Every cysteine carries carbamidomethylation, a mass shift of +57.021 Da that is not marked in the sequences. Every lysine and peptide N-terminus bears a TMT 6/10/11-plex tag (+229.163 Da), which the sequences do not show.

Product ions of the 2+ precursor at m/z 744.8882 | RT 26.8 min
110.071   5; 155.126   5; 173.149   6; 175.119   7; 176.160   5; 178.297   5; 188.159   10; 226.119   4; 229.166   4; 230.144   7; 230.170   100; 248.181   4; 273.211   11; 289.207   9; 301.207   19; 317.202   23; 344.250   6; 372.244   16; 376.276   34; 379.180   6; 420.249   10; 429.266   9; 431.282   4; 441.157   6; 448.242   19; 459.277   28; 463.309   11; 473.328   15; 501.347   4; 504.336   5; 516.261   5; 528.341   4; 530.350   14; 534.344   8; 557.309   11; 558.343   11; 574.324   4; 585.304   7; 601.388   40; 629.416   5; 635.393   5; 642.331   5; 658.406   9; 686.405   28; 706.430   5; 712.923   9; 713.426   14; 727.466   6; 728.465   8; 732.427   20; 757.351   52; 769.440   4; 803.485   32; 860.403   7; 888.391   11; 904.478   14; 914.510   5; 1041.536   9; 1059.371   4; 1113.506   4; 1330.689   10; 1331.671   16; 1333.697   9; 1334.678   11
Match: SMHGDMPQK
Est. probability: 99%
Other contenders: none
Modified residues: only the fixed ones; Calculated mass: 1487.7630 Da; Mass error: -0.8 ppm; Measured neutral mass: 1487.762 Da; Residues whose order the peaks leave open: G4-D5
Fragment matches: immonium H 110.071, whole tag 230.170, a1+ 289.207, b1+ 317.202, y1+ 376.276, b5++ 379.180, a2+ 420.249, internal-MHGD 441.157, b2+ 448.242, y2+ 504.336, a3+ 557.309, b3+ 585.304, y3+ 601.388, y4+ 732.427, b5+ 757.351, b6+ 888.391, y6+ 904.478, y7+ 1041.536, b8+ 1113.506

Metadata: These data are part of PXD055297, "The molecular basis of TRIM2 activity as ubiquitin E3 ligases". The study's record names Homo sapiens and Mus musculus. Recorded for this sample: method: TMT isobaric labelling, high pH reversed-phase fractionation, nanoLC-MS/MS DDA; fraction: fraction 11. For digestion, trypsin was used. The fragments were produced by HCD.